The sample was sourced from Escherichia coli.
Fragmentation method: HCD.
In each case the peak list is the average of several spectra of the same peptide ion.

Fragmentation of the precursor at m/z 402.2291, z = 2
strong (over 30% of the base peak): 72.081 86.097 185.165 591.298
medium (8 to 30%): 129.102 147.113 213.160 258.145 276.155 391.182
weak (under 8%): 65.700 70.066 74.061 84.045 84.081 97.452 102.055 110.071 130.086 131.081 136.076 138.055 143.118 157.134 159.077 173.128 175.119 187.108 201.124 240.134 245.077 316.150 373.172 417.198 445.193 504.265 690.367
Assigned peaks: [(147.113, "y1"), (276.155, "y2"), (391.182, "y3"), (504.265, "y4"), (591.298, "y5"), (690.367, "y6"), (213.160, "b2"), (129.102, "y1-18"), (130.086, "y1-17"), (258.145, "y2-18"), (373.172, "y3-18"), (185.165, "a2"), (173.128, "internal SI-28"), (187.108, "internal VS"), (201.124, "internal SI"), (245.077, "internal DE"), (316.150, "internal SID"), (445.193, "internal SIDE"), (72.081, "V immonium"), (84.045, "E-18 immonium"), (84.081, "K-17 immonium"), (86.097, "L/I immonium"), (102.055, "E immonium")]
Match: LVSIDEK
Reliability: 0.99
Alternatives: none close
Mods: none; Explained intensity: 92%; Species: Escherichia coli